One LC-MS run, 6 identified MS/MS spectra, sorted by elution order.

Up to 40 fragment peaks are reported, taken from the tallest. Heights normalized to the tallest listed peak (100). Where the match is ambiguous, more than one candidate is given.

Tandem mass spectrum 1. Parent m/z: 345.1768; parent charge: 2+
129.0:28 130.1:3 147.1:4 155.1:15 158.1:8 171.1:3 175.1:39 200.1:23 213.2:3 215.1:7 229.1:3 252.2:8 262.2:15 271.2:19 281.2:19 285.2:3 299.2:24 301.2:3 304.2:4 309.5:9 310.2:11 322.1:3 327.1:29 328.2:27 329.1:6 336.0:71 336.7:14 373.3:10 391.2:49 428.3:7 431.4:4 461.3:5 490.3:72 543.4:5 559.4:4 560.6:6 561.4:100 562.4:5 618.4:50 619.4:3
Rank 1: AGAVEDK - confident
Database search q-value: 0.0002
Neutral mass: 688.339 Da
What each peak is: y(1) at 147.1; y(2) at 262.2; y(3) at 391.2; y(4) at 490.3; y(5) at 561.4; y(6) at 618.4; b(2) at 129.0; b(3) at 200.1; b(4) at 299.2; b(5) at 428.3; y(3)-18 at 373.3; b(4)-18 or y(5)(2+) at 281.2; precursor-18(2+) at 336.0; y(5) 13C at 562.4; y(6) 13C at 619.4

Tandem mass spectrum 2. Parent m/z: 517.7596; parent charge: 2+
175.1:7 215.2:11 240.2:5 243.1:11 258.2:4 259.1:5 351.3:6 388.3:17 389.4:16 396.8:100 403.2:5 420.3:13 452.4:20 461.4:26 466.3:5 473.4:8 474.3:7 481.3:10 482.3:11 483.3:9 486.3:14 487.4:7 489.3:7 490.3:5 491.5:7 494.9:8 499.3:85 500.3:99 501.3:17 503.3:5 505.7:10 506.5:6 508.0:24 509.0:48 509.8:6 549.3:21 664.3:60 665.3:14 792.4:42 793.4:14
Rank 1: IEKDESTGR - confident
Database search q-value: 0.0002
Neutral mass: 1033.505 Da
What each peak is: y(1) at 175.1; y(4) at 420.3; y(5) at 549.3; y(6) at 664.3; y(7) at 792.4; y(7)(2+) at 396.8; y(8)(2+) at 461.4; b(2) at 243.1; b(4) at 486.3; y(4)-17 at 403.2; y(8)-18(2+) at 452.4; a(2) or y(2)-17 at 215.2; precursor-18(2+) at 509.0; y(6) 13C at 665.3; y(7) 13C at 793.4

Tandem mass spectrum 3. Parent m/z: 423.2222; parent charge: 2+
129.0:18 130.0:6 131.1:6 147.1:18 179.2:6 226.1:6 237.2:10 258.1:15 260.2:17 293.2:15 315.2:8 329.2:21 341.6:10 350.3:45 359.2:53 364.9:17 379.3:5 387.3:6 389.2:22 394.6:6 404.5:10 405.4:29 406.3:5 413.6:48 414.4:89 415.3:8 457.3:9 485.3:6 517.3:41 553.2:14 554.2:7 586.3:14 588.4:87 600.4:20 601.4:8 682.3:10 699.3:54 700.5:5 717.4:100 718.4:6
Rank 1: GAEAQEIK - confident
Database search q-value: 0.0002
Neutral mass: 844.430 Da
What each peak is: y(1) at 147.1; y(2) at 260.2; y(3) at 389.2; y(4) at 517.3; y(5) at 588.4; y(6) at 717.4; y(6)(2+) at 359.2; b(2) at 129.0; b(3) at 258.1; b(4) at 329.2; b(5) at 457.3; b(6) at 586.3; b(7) at 699.3; b(7)-17 at 682.3; precursor-18(2+) at 414.4; b(7) 13C at 700.5; y(6) 13C at 718.4

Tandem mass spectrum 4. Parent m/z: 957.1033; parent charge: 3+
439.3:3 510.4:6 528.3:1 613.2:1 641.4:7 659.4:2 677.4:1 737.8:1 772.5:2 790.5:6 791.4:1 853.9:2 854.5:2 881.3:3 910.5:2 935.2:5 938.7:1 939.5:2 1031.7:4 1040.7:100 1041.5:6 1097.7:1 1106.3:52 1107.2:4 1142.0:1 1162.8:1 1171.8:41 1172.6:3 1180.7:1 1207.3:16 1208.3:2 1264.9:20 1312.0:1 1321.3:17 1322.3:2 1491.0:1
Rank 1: EVLDAMMPYLTDYFGNASSFHTFGR - fairly confident
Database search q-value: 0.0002
Neutral mass: 2868.288 Da
What each peak is: y(15)(2+) at 853.9; y(18)(2+) at 1040.7; y(19)(2+) at 1106.3; y(20)(2+) at 1171.8; y(21)(2+) at 1207.3; y(23)(2+) at 1321.3; y(23)(3+) at 881.3; b(6) at 659.4; b(7) at 790.5; y(18)-18(2+) at 1031.7; b(4)-18 at 439.3; b(5)-18 at 510.4; b(6)-18 at 641.4; y(22)(2+) or b(11) at 1264.9; b(7) 13C at 791.4

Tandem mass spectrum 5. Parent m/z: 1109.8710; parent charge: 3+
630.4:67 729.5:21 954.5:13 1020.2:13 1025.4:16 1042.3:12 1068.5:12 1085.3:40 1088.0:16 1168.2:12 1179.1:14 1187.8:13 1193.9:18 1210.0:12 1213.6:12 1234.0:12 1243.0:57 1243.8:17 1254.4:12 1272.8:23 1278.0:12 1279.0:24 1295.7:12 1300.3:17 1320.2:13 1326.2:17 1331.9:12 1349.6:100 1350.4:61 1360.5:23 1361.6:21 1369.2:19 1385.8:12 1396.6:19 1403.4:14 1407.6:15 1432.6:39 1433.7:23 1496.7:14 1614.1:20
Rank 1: DGNDIYFEMPITFVQATLGDEIEVPTLDGK - fairly confident
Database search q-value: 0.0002
Neutral mass: 3326.591 Da
What each peak is: y(6) at 630.4; y(7) at 729.5; y(12) at 1272.8; y(13) at 1385.8; y(22)(2+) at 1187.8; y(25)(2+) at 1407.6; b(8) at 954.5; b(9) at 1085.3; b(11) at 1295.7; b(12) at 1396.6; b(23)(2+) at 1300.3; b(24)(2+) at 1349.6; b(9)-17 at 1068.5

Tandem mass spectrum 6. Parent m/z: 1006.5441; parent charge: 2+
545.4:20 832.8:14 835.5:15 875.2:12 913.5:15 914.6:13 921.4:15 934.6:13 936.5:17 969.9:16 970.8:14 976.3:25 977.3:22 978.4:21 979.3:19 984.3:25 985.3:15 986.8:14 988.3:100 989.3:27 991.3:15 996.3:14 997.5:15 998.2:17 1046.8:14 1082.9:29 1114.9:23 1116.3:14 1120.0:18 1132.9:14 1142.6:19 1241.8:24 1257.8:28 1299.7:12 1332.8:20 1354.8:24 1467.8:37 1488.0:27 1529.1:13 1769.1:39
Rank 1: GGALLITEEEEVLISDVPK - confident
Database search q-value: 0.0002
Neutral mass: 2011.074 Da
What each peak is: y(5) at 545.4; y(11) at 1257.8; y(13) at 1488.0; b(11) at 1142.6; b(12) at 1241.8; b(13) at 1354.8; b(14) at 1467.8; b(17) at 1769.1; precursor-18(2+) at 997.5

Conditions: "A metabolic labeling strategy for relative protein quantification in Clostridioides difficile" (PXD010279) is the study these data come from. Organism of origin: Clostridioides difficile 630. Cytosolic protein from sonicated cells, 14N sample mixed 1:1 with 15N heavy standard, SDS-PAGE with 10 gel slices, in-gel trypsin digestion, iRT peptides; nanoLC C18 80 min gradient, LTQ Orbitrap Velos Pro, top-20 DDA. Conditions of this sample: strain: 630Δerm; material: cells; extract: cytosolic protein fraction; medium: brain heart infusion (BHI) complex medium; time: late exponential phase; internal standard: 15N-labelled cells grown on 15N-CDCM. Cleavage enzyme: trypsin. Spectra were acquired by CID fragmentation; the instrument was LTQ Orbitrap Velos. Low-resolution MS/MS; allow 0.5 m/z on fragment masses.